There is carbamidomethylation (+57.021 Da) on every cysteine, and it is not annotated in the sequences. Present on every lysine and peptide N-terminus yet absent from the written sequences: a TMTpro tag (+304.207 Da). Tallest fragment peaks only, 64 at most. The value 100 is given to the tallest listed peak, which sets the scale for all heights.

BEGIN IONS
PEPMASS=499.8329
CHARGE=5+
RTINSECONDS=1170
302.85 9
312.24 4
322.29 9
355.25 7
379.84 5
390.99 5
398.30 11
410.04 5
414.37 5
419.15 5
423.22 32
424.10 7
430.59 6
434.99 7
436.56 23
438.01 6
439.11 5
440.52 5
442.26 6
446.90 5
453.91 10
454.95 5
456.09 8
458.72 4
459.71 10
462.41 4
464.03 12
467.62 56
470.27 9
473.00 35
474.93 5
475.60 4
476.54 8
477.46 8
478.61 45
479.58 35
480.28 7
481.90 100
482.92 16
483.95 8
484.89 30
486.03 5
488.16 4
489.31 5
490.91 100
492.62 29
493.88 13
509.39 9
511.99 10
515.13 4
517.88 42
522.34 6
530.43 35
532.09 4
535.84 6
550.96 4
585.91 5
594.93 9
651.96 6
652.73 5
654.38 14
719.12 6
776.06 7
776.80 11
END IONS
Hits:
#1 HQGHGIEEDEDVSDGHHHR, 95%
PTMs: only the fixed ones; Monoisotopic mass: 2494.1295 Da; Explained intensity: 28%; Backbone bonds with an ion: 9 of 18; Protein match: Sarcoplasmic reticulum histidine-rich calcium-binding protein (HRC, P23327); Protein's organism: Homo sapiens; Residues the ladder does not order: Q2-I6, E8-D9, S13-D14, G15-H17, H18-R19
Peaks accounted for:
312.24  y2
322.29  y5 2+
423.22  y7 2+
473.00  y8 2+
530.43  y9 2+
594.93  y10 2+
478.61  y12 3+
442.26  b1
467.62  b6 2+
654.38  b9 2+
776.80  b11 2+

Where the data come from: Sample species: Homo sapiens. Peptides were generated by digestion with trypsin. Mass spectrometer Orbitrap Fusion Lumos, fragmentation CID. Fragments were measured at unit resolution, so match them within 0.5 m/z.